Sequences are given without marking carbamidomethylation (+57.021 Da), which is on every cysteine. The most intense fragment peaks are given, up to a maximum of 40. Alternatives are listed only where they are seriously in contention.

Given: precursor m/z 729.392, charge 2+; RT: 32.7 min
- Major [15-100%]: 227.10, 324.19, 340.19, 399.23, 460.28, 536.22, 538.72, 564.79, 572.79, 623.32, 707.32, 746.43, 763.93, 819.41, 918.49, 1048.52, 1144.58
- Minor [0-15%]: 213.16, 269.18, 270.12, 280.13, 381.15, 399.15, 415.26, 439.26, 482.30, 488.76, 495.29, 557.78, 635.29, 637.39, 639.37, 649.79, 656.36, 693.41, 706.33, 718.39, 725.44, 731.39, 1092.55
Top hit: LVTPEVIAVHENH (firm)
Mods: none | Formula: C65H104N18O20 | Theoretical neutral mass: 1456.7674 Da | Intensity explained: 56% | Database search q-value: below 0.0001 | Protein match: Family 67 glycosyl hydrolase protein (CCNA_00578, A0A0H3C783) | Residues: 833-845
Labelled peaks: 213.16 [b2], 227.10 [internal PE], 270.12 [y2], 381.15 [y3-H2O], 399.15 [y3], 439.26 [internal PEVI], 536.22 [y4], 572.79 [y10++], 623.32 [y11++], 635.29 [y5], 639.37 [b6], 706.33 [y6], 819.41 [y7], 918.49 [y8], 1144.58 [y10]

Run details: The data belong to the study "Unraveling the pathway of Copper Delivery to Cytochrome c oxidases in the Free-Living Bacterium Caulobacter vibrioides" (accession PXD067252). The sample material stems from Caulobacter vibrioides NA1000. Experimental condition: strain: NA1000; material: whole cells. The digestion used trypsin. What were the spectra measured on? timsTOF Pro.